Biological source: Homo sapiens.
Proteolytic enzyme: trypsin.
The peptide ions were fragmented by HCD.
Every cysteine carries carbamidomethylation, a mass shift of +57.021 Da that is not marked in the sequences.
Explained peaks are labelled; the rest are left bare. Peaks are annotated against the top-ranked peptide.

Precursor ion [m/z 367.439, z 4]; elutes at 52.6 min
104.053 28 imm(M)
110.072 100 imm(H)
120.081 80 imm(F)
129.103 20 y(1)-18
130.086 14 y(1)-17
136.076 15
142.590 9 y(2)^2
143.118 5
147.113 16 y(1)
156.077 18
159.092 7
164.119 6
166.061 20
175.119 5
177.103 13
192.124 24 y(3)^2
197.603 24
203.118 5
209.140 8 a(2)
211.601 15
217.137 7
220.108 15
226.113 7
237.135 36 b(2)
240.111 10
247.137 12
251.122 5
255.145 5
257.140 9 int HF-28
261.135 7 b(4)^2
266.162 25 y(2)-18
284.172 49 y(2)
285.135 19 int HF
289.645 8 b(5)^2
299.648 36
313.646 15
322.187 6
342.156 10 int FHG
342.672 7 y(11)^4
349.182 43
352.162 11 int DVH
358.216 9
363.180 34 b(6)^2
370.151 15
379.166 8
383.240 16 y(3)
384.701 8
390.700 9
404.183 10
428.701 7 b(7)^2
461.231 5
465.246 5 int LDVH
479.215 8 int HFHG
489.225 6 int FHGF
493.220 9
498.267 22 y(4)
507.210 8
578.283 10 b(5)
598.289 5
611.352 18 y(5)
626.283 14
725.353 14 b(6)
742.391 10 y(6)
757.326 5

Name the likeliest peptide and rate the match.
VHFHGFMLDVHK
ID confidence: very high